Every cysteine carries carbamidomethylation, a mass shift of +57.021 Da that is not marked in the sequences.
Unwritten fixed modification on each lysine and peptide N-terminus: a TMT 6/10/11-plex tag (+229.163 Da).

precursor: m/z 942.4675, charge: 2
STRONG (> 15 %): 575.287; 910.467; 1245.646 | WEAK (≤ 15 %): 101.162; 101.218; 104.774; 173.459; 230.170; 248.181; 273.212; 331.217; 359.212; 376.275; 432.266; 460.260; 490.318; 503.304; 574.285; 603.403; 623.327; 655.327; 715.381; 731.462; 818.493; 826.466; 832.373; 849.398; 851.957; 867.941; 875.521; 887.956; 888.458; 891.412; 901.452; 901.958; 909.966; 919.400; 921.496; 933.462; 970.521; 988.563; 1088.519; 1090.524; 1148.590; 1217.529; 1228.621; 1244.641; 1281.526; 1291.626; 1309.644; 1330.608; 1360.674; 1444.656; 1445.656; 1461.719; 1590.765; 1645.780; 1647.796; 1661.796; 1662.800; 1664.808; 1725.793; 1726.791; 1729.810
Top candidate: ETDPCSM[Oxidation]SQLNK (confident)
Chemical formula: C71[13C]8H132N18[15N]2O28S2
Monoisotopic mass: 1882.9170 Da
Precursor error: +1.8 ppm
Share of listed intensity explained: 75%
Backbone bonds with an ion: 10 of 11
Species: Homo sapiens
Observed mass: 1882.920 Da
Residues whose order the peaks leave open: P4-C5
Annotation: 376.275 y1; 490.318 y2; 603.403 y3; 731.462 y4; 818.493 y5; 1309.644 y9; 655.327 y9²⁺; 359.212 b1; 460.260 b2; 575.287 b3; 832.373 b5; 919.400 b6; 1281.526 b9; 988.563 y7-CH4SO; 1148.590 y8-CH4SO; 1245.646 y9-CH4SO; 1291.626 y9-H2O; 623.327 y9-CH4SO²⁺; 1360.674 y10-CH4SO; 1461.719 y11-CH4SO; 1217.529 b9-CH4SO; 1330.608 b10-CH4SO; 1444.656 b11-CH4SO; 331.217 a1; 432.266 a2; 891.412 a6; 910.467 precursor-CH4SO²⁺; 933.462 precursor-H2O²⁺; 230.170 intact tag; 1445.656 b11-CH4SO isotope

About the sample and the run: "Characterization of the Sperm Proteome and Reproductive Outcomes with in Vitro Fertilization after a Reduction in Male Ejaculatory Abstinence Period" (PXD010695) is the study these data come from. The material is from Homo sapiens. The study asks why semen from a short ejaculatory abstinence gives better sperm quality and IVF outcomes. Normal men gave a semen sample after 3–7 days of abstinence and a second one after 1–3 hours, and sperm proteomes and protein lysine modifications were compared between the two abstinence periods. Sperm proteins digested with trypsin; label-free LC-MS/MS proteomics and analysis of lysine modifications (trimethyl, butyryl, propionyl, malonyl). Digested with trypsin. For these measurements the instrument was Orbitrap Fusion and fragmentation was done by HCD.